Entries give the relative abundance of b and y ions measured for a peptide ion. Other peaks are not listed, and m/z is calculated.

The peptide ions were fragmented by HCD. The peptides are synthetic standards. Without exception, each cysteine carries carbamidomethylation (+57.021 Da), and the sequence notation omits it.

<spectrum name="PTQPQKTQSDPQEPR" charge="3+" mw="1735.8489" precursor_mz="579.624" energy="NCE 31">
<masses>199.108 272.172 313.666 327.166 401.214 556.273 626.326 705.852 820.405 828.385 1057.491 1111.538 1185.586</masses>
<heights>0.190 0.231 0.146 0.125 0.079 0.078 0.637 1.000 0.211 0.146 0.125 0.071 0.069</heights>
<annotation>"b2" "y2" "y5^2" "b3" "y3" "b10^2" "y5" "y12^2" "y14^2" "y7" "y9" "b10" "y10"</annotation>
</spectrum>

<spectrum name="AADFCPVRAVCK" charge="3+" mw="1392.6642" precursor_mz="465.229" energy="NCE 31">
<masses>143.081 147.113 258.108 307.143 406.212 415.239 477.249 495.255 568.789 626.302 661.821 732.419 829.471 989.502</masses>
<heights>0.460 0.161 0.129 0.350 0.030 0.421 0.034 0.603 0.505 1.000 0.354 0.038 0.972 0.186</heights>
<annotation>"b2" "y1" "b3" "y2" "y3" "y7^2" "y4" "y8^2" "y9^2" "y10^2" "y11^2" "y6" "y7" "y8"</annotation>
</spectrum>

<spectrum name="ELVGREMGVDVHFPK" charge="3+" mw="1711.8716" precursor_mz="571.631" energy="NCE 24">
<masses>147.113 243.134 244.166 264.650 314.184 342.202 371.698 391.234 421.232 436.718 449.743 515.263 528.293 627.361 661.830 686.346 735.364 735.880 742.388 783.890 792.422 841.457 872.429 898.478 1029.519 1086.525</masses>
<heights>0.053 0.196 0.108 0.016 0.148 0.023 0.073 0.129 0.021 0.013 0.073 0.068 0.094 0.120 0.045 0.496 0.067 1.000 0.303 0.096 0.086 0.016 0.083 0.109 0.017 0.026</heights>
<annotation>"y1" "b2" "y2" "y4^2" "y5^2" "b3" "y6^2" "y3" "y7^2" "b8^2" "y8^2" "y9^2" "y4" "y5" "b12^2" "y12^2" "b13^2" "y13^2" "y6" "b14^2" "y14^2" "y7" "b8" "y8" "y9" "b10"</annotation>
</spectrum>

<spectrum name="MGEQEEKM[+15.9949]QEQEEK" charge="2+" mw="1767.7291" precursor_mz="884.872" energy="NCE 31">
<masses>147.113 189.069 276.155 318.112 405.198 446.170 533.248 533.257 575.213 662.290 662.299 704.256 726.320 790.358 790.841 819.352 832.351 937.393 1065.488 1107.445 1194.531 1236.487 1323.573</masses>
<heights>0.417 0.279 1.000 0.430 0.390 0.380 0.430 0.430 0.421 0.425 0.425 0.398 0.420 0.502 0.145 0.452 0.202 0.550 0.351 0.268 0.330 0.251 0.383</heights>
<annotation>"y1" "b2" "y2" "b3" "y3" "b4" "y8^2" "y4" "b5" "y10^2" "y5" "b6" "y11^2" "y6" "y12^2" "y13^2" "b7" "y7" "y8" "b9" "y9" "b10" "y10"</annotation>
</spectrum>

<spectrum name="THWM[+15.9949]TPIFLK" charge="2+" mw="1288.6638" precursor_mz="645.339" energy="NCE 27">
<masses>147.113 239.114 260.197 407.265 425.193 572.229 594.815 617.402 673.276 718.450 865.485 883.413 1030.481 1051.564 1143.566</masses>
<heights>0.251 1.000 0.177 0.109 0.211 0.063 0.293 0.105 0.082 0.092 0.224 0.164 0.146 0.823 0.090</heights>
<annotation>"y1" "b2" "y2" "y3" "b3" "b4" "y9^2" "y5" "b5" "y6" "y7" "b7" "b8" "y8" "b9"</annotation>
</spectrum>

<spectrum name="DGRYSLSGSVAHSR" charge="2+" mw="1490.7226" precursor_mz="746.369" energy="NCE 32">
<masses>175.119 262.151 329.157 399.210 470.247 582.294 615.797 656.347 659.313 688.855 692.336 713.369 800.401 913.485 1000.517 1093.527 1163.580</masses>
<heights>0.191 0.025 0.064 0.024 0.031 0.025 0.021 0.256 0.024 1.000 0.025 0.147 0.102 0.031 0.063 0.069 0.053</heights>
<annotation>"y1" "y2" "b3" "y3" "y4" "y11^2" "b12^2" "y6" "b13^2" "y13^2" "b6" "y7" "y8" "y9" "y10" "b11" "y11"</annotation>
</spectrum>

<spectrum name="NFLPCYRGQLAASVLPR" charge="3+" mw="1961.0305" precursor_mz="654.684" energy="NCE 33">
<masses>175.119 262.119 272.172 375.203 385.256 484.324 571.356 584.352 642.393 665.883 713.430 745.898 794.425 826.515 850.967 1011.595</masses>
<heights>0.034 0.109 0.021 0.121 0.019 0.020 0.029 0.005 0.043 0.035 0.038 0.068 1.000 0.008 0.181 0.024</heights>
<annotation>"y1" "b2" "y2" "b3" "y3" "y4" "y5" "y11^2" "y6" "y12^2" "y7" "y13^2" "y14^2" "y8" "y15^2" "y10"</annotation>
</spectrum>

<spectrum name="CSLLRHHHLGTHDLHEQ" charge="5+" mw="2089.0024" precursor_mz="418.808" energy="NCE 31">
<masses>147.076 248.070 389.678 396.191 413.178 521.262 522.257 525.254 526.262 630.339 641.289 767.398 782.881 904.457</masses>
<heights>1.000 0.091 0.096 0.369 0.136 0.419 0.737 0.337 0.418 0.390 0.499 0.581 0.577 0.394</heights>
<annotation>"y1" "b2" "y6^2" "y10^3" "y3" "b8^2" "b13^3" "y9^2" "y4" "b5" "y5" "b6" "b13^2" "b7"</annotation>
</spectrum>

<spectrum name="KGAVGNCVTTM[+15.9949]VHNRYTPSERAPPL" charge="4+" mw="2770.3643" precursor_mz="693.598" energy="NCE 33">
<masses>132.102 186.124 229.155 257.161 264.150 326.207 344.166 356.229 393.700 397.245 413.251 433.740 444.224 484.264 513.267 527.294 546.290 547.936 595.302 617.800 628.984 635.973 643.846 662.667 686.329 700.868 749.033 769.397 786.393 787.048 792.383 806.055 816.062 818.931 839.078 866.473 881.764 887.440 892.449 942.973 953.457 988.488 993.497 1043.031 1208.578</masses>
<heights>0.852 0.069 0.267 0.142 0.267 0.414 0.527 0.438 0.067 0.028 0.129 0.309 0.403 0.032 0.204 0.402 0.047 0.094 0.079 0.801 0.378 0.233 0.063 0.188 0.052 0.376 0.076 1.000 0.441 0.106 0.107 0.101 0.081 0.555 0.069 0.506 0.069 0.179 0.343 0.610 0.082 0.058 0.932 0.148 0.066</heights>
<annotation>"y1" "b2" "y2" "b3" "b6^2" "y3" "b7^2" "b4" "b8^2" "y4" "b5" "y8^2" "b9^2" "y9^2" "y13^3" "b6" "y14^3" "b15^3" "y15^3" "b12^2" "y16^3" "b17^3" "y11^2" "y17^3" "b13^2" "y12^2" "y19^3" "y13^2" "b8" "y20^3" "b21^3" "y21^3" "b22^3" "y14^2" "y22^3" "y8" "y24^3" "b9" "y15^2" "y16^2" "b17^2" "b10" "y17^2" "y18^2" "y21^2"</annotation>
</spectrum>

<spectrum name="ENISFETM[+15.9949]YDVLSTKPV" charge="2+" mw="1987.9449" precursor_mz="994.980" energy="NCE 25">
<masses>215.139 244.093 343.234 357.177 444.209 444.282 531.314 591.277 644.398 699.845 720.320 743.466 773.379 821.368 858.493 873.437 930.458 968.403 1021.556 1131.466 1168.592 1246.493 1269.640 1345.562 1398.682 1458.646 1545.750 1632.783 1646.725 1774.820</masses>
<heights>1.000 0.719 0.334 0.322 0.170 0.145 0.709 0.064 0.376 0.013 0.104 0.111 0.043 0.058 0.155 0.061 0.015 0.084 0.233 0.064 0.187 0.067 0.420 0.142 0.384 0.116 0.227 0.310 0.017 0.030</heights>
<annotation>"y2" "b2" "y3" "b3" "b4" "y4" "y5" "b5" "y6" "y12^2" "b6" "y7" "y13^2" "b7" "y8" "y15^2" "y16^2" "b8" "y9" "b9" "y10" "b10" "y11" "b11" "y12" "b12" "y13" "y14" "b14" "b15"</annotation>
</spectrum>